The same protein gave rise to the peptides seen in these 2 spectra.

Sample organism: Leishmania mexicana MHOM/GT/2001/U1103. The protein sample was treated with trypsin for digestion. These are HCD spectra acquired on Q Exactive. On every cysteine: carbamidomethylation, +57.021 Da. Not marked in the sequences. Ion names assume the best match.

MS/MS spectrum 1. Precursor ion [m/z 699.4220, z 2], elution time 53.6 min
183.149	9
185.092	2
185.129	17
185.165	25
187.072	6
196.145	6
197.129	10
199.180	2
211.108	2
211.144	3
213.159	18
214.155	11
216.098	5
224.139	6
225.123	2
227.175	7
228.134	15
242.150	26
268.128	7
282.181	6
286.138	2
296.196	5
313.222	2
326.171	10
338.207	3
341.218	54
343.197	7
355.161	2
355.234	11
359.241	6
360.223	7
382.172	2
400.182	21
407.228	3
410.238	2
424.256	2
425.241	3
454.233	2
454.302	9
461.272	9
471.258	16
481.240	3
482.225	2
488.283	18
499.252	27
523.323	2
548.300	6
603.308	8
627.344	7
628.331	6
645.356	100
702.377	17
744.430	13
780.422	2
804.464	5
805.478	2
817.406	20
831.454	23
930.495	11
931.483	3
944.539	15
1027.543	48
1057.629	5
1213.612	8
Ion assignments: 185.092 -> int(PS); 185.165 -> a_2; 197.129 -> int(VP); 199.180 -> int(LL-CO); 213.159 -> b_2; 216.098 -> int(TN); 227.175 -> int(LL); 228.134 -> int(VQ); 268.128 -> int(PST-H2O); 286.138 -> int(PST); 313.222 -> a_3; 341.218 -> b_3; 343.197 -> y_3-NH3; 355.234 -> int(QLL); 360.223 -> y_3; 400.182 -> int(PSTN); 407.228 -> y_8-H2O 2+; 454.302 -> b_4; 461.272 -> y_4; 499.252 -> int(PSTNV); 548.300 -> y_5; 627.344 -> y_6-H2O; 628.331 -> y_6-NH3; 645.356 -> y_6; 744.430 -> y_7; 831.454 -> y_8; 944.539 -> y_9; 1057.629 -> y_10
Match: IVQLLSVPSTNVK [0.99]
Apparently also in the isolation window: ALGEPLDVDEALR, charge 2, m/z 699.37; its peaks: 185.129 -> b_2; 242.150 -> b_3; 359.241 -> y_3; 488.283 -> y_4; 603.308 -> y_5; 702.377 -> y_6; 817.406 -> y_7; 930.495 -> y_8; 1027.543 -> y_9; 1213.612 -> y_11

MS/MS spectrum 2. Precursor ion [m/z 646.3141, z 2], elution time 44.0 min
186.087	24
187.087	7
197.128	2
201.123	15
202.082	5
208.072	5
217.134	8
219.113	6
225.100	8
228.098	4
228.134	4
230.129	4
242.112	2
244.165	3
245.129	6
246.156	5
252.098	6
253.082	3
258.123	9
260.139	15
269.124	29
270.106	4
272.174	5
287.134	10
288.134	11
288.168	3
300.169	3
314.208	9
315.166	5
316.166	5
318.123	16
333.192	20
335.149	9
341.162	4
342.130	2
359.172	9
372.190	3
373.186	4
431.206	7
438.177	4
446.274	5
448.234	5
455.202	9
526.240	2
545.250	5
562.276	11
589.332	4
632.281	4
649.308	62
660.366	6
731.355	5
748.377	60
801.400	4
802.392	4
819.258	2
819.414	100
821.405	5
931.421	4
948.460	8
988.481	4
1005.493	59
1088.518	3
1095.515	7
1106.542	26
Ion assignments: 186.087 -> b_2; 202.082 -> int(SN); 228.134 -> int(NL); 230.129 -> int(WA-CO); 258.123 -> int(WA); 260.139 -> int(TW-CO); 269.124 -> b_3-H2O; 270.106 -> b_3-NH3; 287.134 -> b_3; 288.134 -> int(TW); 315.166 -> int(SNL); 318.123 -> y_2-NH3; 335.149 -> y_2; 341.162 -> int(ATW-H2O); 359.172 -> int(ATW); 372.190 -> int(AVSN); 431.206 -> y_3-NH3; 448.234 -> y_3; 455.202 -> b_4-H2O; 526.240 -> b_5-H2O; 545.250 -> y_4-NH3; 562.276 -> y_4; 632.281 -> y_5-NH3; 649.308 -> y_5; 731.355 -> y_6-NH3; 748.377 -> y_6; 801.400 -> y_7-H2O; 802.392 -> y_7-NH3; 819.414 -> y_7; 1005.493 -> y_8; 1106.542 -> y_9
Match: NATWAVSNLCR [0.99]

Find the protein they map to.
Importin subunit alpha (LMXM_29_1120, E9B0P1).

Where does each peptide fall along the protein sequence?
NATWAVSNLCR (233-243), IVQLLSVPSTNVK (302-314).

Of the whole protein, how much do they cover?
Sequence coverage is 4% (24 of 539 residues).